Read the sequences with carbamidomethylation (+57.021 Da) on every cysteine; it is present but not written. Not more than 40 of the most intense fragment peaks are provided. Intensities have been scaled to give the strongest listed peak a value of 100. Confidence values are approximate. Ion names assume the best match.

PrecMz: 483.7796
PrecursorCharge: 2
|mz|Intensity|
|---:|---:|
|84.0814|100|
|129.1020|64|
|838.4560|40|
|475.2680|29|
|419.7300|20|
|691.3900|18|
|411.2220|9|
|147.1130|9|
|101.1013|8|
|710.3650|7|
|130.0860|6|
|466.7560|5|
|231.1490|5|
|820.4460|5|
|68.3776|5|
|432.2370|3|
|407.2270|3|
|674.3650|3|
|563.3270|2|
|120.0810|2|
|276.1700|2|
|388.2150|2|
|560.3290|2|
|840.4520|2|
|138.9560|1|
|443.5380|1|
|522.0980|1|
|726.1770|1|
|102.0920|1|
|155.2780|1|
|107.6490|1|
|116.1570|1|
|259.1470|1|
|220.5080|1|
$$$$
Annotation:
y1+: 147.11
y3+: 407.23
y4+: 563.33
y5+: 691.39
y6+: 838.46
y6++: 419.73
b2+: 276.17
b4+: 560.33
b6+: 820.45
y1-H2O+: 129.10
y1-NH3+: 130.09
y5-NH3+: 674.37
y6-NH3++: 411.22
b2-NH3+: 259.15
p-NH3++: 475.27
int. FQR: 432.24
Imm-K-NH3: 84.08
Imm-F: 120.08
Proposed peptides:
1. KFQRPYK, 99%
Modified residues: none; Molecular formula: C46H71N13O10; Theoretical neutral mass: 965.5447 Da; Precursor error: -0.0 ppm; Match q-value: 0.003; Observed mass: 965.545 Da; Peptide ends: one end was not made by the enzyme

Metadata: The origin of the sample is Xenopus laevis. The study asks how folate receptor 1 (FOLR1) acts during neural tube formation beyond its role in folate transport. FOLR1 was immunoprecipitated from lysates of neurulating Xenopus laevis embryos, and the co-precipitated proteins were identified by LC-MS/MS. Control immunoprecipitations used anti-GFP antibody or normal rabbit IgG. Digestion: trypsin. These spectra were measured on Q Exactive.